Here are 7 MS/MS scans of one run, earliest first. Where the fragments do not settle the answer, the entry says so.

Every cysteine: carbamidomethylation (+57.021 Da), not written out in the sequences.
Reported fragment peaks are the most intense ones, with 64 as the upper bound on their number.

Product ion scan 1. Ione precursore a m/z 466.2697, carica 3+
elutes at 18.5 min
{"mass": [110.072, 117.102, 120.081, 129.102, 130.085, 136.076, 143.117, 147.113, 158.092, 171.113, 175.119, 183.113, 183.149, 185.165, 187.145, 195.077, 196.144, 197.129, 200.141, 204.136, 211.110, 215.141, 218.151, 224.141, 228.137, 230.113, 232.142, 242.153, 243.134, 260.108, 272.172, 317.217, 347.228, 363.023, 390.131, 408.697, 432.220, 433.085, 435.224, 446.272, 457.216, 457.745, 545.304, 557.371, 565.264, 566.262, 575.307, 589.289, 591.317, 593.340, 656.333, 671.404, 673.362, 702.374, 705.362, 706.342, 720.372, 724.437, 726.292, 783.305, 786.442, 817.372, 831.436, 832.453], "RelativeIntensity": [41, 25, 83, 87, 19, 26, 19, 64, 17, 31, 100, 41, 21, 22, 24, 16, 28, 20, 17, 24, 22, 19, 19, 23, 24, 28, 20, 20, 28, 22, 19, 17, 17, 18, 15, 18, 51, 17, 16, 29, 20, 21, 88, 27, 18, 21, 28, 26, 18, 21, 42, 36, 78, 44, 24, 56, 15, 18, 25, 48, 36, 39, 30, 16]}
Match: VKGQPTLQLQER, fairly high, 90%
Modifications: none; Explained intensity: 23%; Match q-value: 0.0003; Taxon: Bos taurus
Ion assignments:
175.12,y1
432.22,y3
545.30,y4
673.36,y5
786.44,y6
724.44,b7
158.09,y1-NH3
656.33,y5-NH3
593.34,b6-H2O

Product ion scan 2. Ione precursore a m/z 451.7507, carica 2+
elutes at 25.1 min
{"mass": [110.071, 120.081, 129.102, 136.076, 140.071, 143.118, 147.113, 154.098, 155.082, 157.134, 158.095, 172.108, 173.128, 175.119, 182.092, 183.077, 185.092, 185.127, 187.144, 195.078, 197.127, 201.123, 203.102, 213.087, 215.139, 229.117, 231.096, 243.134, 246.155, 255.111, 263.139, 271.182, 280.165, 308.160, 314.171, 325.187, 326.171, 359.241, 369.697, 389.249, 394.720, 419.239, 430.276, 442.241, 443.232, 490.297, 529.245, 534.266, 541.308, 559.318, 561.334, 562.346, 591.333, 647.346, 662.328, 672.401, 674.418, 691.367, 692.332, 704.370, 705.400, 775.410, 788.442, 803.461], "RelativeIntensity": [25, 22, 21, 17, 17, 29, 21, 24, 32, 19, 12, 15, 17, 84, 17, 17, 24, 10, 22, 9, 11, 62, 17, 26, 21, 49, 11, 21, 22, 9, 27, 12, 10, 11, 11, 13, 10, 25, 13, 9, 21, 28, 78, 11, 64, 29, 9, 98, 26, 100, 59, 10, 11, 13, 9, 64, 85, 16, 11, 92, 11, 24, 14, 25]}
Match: ETLEALAR, high, 99%
Modifications: none; Explained intensity: 32%; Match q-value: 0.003; Taxon: Bos taurus
Ion assignments:
175.12,y1
246.16,y2
359.24,y3
430.28,y4
559.32,y5
280.17,y5(2+)
672.40,y6
231.10,b2
158.10,y1-NH3
541.31,y5-H2O
213.09,b2-H2O
326.17,b3-H2O
203.10,a2
443.23,precursor-NH3(2+)
314.17,internal LEA

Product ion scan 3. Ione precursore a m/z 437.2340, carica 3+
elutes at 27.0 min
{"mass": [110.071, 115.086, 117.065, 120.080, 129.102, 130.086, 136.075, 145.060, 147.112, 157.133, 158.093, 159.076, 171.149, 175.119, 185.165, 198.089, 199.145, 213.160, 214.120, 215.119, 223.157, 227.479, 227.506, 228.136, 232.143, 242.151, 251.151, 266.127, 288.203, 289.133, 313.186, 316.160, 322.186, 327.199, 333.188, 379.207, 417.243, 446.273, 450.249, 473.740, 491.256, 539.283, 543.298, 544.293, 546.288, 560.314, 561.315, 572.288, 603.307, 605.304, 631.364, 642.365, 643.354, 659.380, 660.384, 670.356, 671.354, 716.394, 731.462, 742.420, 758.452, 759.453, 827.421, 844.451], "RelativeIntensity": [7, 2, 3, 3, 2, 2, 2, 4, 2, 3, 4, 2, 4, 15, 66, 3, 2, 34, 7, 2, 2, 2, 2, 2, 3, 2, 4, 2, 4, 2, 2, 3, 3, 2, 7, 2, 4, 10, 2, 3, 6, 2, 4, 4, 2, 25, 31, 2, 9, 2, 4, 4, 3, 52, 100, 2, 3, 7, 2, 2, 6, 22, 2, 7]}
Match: GSALHQLGEELR, fairly high, 90%
Modifications: none; Explained intensity: 15%; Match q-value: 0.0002; Taxon: Bos taurus
Ion assignments:
175.12,y1
288.20,y2
417.24,y3
546.29,y4
603.31,y5
716.39,y6
844.45,y7
491.26,y8(2+)
145.06,b2
158.09,y1-NH3
827.42,y7-NH3
539.28,y9-NH3(2+)
198.09,b3-H2O
117.07,a2
110.07,imm. H

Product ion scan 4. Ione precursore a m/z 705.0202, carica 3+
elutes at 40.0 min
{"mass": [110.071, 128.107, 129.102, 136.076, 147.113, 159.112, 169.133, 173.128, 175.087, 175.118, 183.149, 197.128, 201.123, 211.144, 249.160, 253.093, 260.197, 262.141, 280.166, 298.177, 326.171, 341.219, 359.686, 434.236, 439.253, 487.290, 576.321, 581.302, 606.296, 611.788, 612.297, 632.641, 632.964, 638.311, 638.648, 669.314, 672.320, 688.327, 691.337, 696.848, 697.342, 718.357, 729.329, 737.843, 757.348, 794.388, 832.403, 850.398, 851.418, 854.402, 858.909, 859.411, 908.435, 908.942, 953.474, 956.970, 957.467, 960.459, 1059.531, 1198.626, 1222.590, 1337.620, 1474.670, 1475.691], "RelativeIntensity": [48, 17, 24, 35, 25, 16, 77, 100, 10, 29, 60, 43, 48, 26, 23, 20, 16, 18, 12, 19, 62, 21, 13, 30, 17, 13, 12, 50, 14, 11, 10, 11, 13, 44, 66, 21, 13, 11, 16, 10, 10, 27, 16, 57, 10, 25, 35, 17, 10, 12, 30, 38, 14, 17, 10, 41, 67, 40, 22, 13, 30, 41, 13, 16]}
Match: VTPVELHDYVQNHFTSAR, high, 99%
Modifications: none; Explained intensity: 74%; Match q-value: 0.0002
Ion assignments:
175.12,y1
434.24,y4
581.30,y5
718.36,y6
359.69,y6(2+)
832.40,y7
960.46,y8
1059.53,y9
1222.59,y10
1337.62,y11
669.31,y11(2+)
1474.67,y12
737.84,y12(2+)
794.39,y13(2+)
858.91,y14(2+)
908.44,y15(2+)
956.97,y16(2+)
638.31,y16(3+)
201.12,b2
298.18,b3
729.33,y12-NH3(2+)
850.40,y14-NH3(2+)
280.17,b3-H2O
173.13,a2
169.13,internal PV-CO
197.13,internal PV
253.09,internal HD
326.17,internal PVE
439.25,internal PVEL
691.34,internal PVELHD
110.07,imm. H
136.08,imm. Y
638.65,y16(3+) isotope
859.41,y14(2+) isotope
908.94,y15(2+) isotope
957.47,y16(2+) isotope

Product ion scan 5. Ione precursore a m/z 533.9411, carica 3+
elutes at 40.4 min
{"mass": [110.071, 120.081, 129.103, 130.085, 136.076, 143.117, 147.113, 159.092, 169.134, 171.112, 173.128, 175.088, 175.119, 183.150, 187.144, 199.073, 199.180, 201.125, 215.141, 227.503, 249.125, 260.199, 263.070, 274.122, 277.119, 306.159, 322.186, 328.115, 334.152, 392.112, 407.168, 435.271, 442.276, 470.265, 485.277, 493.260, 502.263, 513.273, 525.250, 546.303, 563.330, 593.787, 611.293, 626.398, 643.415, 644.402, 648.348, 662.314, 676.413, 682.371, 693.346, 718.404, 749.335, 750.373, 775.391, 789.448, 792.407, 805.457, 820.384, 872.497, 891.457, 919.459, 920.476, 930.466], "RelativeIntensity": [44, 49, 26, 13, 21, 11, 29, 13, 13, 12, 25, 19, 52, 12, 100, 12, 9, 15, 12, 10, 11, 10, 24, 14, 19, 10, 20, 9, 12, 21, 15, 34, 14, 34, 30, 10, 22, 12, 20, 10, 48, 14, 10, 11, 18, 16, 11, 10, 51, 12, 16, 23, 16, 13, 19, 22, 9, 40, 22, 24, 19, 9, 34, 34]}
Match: TLSLCHIIHFCAK, high, 99%
Modifications: only the fixed ones; Explained intensity: 27%; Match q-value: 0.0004; Taxon: Bos taurus
Ion assignments:
147.11,y1
525.25,y4
662.31,y5
775.39,y6
513.27,y8(2+)
693.35,y11(2+)
215.14,b2
129.10,y1-H2O
130.09,y1-NH3
201.13,y2-NH3
187.14,a2
110.07,imm. H
120.08,imm. F

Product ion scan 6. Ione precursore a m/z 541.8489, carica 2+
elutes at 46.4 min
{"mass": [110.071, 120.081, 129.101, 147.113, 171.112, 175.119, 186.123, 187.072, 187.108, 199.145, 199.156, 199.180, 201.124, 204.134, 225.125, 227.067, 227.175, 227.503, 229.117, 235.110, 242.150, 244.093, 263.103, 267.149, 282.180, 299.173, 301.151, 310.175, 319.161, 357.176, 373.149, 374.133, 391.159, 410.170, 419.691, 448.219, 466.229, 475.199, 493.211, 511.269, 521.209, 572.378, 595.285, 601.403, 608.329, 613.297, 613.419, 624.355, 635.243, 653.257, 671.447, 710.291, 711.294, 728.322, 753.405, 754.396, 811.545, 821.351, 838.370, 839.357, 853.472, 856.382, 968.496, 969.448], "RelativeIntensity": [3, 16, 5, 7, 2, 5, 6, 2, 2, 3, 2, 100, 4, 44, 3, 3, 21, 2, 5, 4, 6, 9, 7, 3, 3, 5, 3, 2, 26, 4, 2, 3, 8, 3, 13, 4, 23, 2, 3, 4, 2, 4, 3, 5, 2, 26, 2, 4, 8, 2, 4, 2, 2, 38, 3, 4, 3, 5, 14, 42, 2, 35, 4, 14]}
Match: LGQLVALLQK, low, 60%; alternatively LGQLARRIR, very low, 30%
Ion assignments (best match):
147.11,y1
572.38,y5
671.45,y6
171.11,b2
299.17,b3
129.10,y1-H2O

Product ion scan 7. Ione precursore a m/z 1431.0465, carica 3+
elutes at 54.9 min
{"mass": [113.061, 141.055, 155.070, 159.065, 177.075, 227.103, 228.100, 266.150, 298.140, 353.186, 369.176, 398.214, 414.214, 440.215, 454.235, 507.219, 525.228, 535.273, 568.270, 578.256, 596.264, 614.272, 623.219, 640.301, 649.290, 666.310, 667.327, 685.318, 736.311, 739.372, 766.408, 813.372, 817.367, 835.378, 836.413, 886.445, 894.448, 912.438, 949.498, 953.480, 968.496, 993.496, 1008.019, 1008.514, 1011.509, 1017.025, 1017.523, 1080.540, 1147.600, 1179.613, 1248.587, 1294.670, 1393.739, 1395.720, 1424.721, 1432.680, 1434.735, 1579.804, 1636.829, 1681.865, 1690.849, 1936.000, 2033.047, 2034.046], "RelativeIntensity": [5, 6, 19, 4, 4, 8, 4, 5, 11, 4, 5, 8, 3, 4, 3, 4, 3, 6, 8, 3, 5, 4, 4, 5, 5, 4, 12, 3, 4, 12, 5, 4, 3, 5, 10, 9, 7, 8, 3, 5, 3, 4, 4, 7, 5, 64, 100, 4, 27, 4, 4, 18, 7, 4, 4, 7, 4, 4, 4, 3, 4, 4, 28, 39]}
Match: GSTPEAAAQVVQWVSFADSDIVPPASTWVFPTLGIMHHNK, fairly high, 90%
Modifications: none; Explained intensity: 73%; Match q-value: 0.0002
Ion assignments:
398.21,y3
535.27,y4
666.31,y5
836.41,y7
949.50,y8
1147.60,y10
1294.67,y11
1393.74,y12
1579.80,y13
1936.00,y17
968.50,y17(2+)
2033.05,y18
1017.03,y18(2+)
614.27,b7
685.32,b8
813.37,b9
912.44,b10
1011.51,b11
1424.72,b14
649.29,y5-NH3
1008.02,y18-H2O(2+)
1008.51,y18-NH3(2+)
228.10,b3-H2O
525.23,b6-H2O
596.26,b7-H2O
993.50,b11-H2O
227.10,internal PE
266.15,internal PPA
298.14,internal PEA
369.18,internal PEAA
414.21,internal VQW
440.22,internal PEAAA
568.27,internal PEAAAQ
1017.52,y18(2+) isotope
2034.05,y18 isotope

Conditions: Biological source: Bos taurus. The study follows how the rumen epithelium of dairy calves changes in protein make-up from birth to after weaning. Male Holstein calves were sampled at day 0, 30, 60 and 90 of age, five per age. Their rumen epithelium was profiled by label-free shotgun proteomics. Protease for the digest: trypsin. Fragmentation by HCD; spectra measured on Q Exactive HF.